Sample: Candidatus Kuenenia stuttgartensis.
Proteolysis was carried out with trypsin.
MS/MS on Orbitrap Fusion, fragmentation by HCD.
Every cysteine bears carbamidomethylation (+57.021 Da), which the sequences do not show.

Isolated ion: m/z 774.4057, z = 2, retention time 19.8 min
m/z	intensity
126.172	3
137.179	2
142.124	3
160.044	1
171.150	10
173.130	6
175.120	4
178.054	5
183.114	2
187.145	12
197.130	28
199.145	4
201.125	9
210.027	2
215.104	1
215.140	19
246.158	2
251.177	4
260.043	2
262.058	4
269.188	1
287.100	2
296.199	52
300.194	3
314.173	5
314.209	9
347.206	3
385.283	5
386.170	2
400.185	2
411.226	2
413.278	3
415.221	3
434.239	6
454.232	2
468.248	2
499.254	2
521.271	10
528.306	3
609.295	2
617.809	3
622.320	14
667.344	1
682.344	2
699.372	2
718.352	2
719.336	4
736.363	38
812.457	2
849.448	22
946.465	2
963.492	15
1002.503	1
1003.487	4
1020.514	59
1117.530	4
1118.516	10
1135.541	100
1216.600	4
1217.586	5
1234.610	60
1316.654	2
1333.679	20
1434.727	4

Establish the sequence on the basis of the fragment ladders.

The precursor is at m/z 774.4057, its charge is 2+, and its neutral mass is 1546.797 Da.

y series, C-terminal residue first, counted from water plus a proton (19.018):
y1 175.120: +156.102 = R
y2 246.158: +71.038 = A
y3 347.206: +101.048 = T
y4 434.239: +87.033 = S
y5 521.271: +87.032 = S
y6 622.320: +101.049 = T
y7 736.363: +114.043 = N
y8 849.448: +113.085 = L/I
y9 963.492: +114.044 = N
y10 1020.514: +57.022 = G
y11 1135.541: +115.027 = D
y12 1234.610: +99.069 = V
y13 1333.679: +99.069 = V
y14 1434.727: +101.048 = T
Remainder from the last y ion to MH+: 113.08 = L/I

b-ion ladder, read starting at the N-terminus, from a single proton (1.007):
b2 215.140: +214.133 = possibly L/I + T
b3 314.209: +99.069 = V
b4 413.278: +99.069 = V
b5 528.306: +115.028 = D
b7 699.372: +171.066 = possibly G + N
b8 812.457: +113.085 = L/I

The peptide ITVVDGNLNTSSTAR is the match, with a theoretical mass of 1546.795 Da. The mass differences alone cannot distinguish L from I.

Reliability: near certain, 99%
Fragment matches: 171.150 [internal VV-CO], 173.130 [internal TV-CO], 175.120 [y1], 183.114 [internal TV-H2O], 187.145 [a2], 197.130 [b2-H2O], 199.145 [internal VV], 201.125 [internal TV], 215.104 [internal VD], 215.140 [b2], 246.158 [y2], 287.100 [internal DGN], 296.199 [b3-H2O], 300.194 [internal TVV], 314.173 [internal VVD], 314.209 [b3], 347.206 [y3], 385.283 [a4], 386.170 [internal VDGN], 400.185 [internal DGNL], 413.278 [b4], 415.221 [internal TVVD], 434.239 [y4], 521.271 [y5], 528.306 [b5], 609.295 [y12-NH3 2+], 617.809 [y12 2+], 622.320 [y6], 667.344 [y13 2+], 682.344 [b7-NH3], 699.372 [b7], 718.352 [y7-H2O], 719.336 [y7-NH3], 736.363 [y7], 812.457 [b8], 849.448 [y8], 946.465 [y9-NH3], 963.492 [y9], 1002.503 [y10-H2O], 1003.487 [y10-NH3], 1020.514 [y10], 1117.530 [y11-H2O], 1118.516 [y11-NH3], 1135.541 [y11], 1216.600 [y12-H2O], 1217.586 [y12-NH3], 1234.610 [y12], 1316.654 [y13-NH3], 1333.679 [y13], 1434.727 [y14]